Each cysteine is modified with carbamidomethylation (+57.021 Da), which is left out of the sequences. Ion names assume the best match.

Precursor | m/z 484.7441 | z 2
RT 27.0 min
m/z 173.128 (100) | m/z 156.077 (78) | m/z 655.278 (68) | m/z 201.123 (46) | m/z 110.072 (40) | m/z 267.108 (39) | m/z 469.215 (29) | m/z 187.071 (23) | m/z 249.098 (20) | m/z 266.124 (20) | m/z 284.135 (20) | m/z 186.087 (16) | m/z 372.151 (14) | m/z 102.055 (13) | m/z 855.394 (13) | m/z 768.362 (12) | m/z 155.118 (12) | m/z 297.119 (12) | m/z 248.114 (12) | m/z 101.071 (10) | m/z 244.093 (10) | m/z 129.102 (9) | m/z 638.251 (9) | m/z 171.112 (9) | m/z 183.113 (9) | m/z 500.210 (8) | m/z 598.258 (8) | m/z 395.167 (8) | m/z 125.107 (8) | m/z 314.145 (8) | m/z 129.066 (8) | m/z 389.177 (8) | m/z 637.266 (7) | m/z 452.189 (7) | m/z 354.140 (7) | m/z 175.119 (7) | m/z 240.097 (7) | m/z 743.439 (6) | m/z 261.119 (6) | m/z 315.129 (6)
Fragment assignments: a2+ at 173.128 | y1+ at 156.077 | y6+ at 655.278 | b2+ at 201.123 | imm(H) at 110.072 | y2-NH3+ at 267.108 | y4+ at 469.215 | int GE at 187.071 | y2-H2O+ at 266.124 | y2+ at 284.135 | int GQ at 186.087 | int GEGQ at 372.151 | imm(E) at 102.055 | y8+ at 855.394 | y7+ at 768.362 | int EGQ-H2O at 297.119 | imm(Q) at 101.071 | int GEG at 244.093 | y6-NH3+ at 638.251 | int IG at 171.112 | b2-H2O+ at 183.113 | y5+ at 598.258 | y3-NH3+ at 395.167 | int GQQ at 314.145 | y6-H2O+ at 637.266 | y4-NH3+ at 452.189 | int EGQ at 315.129
Best hit: LSIGEGQQH
Confidence in the match: secure
PTMs: none
Calculated monoisotopic mass: 967.4723 Da
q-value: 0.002
Protein: Fibrinogen gamma chain (Fgg, Q8VCM7)
Protein positions: 417-425
Cleavage: one end was not made by the enzyme

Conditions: Biological source: Mus musculus. Sample conditions: strain: CD1; material: plasma; extract: heparin-bound fraction; health: normal pancreas. The digestion used trypsin. The measurements were made on Q Exactive.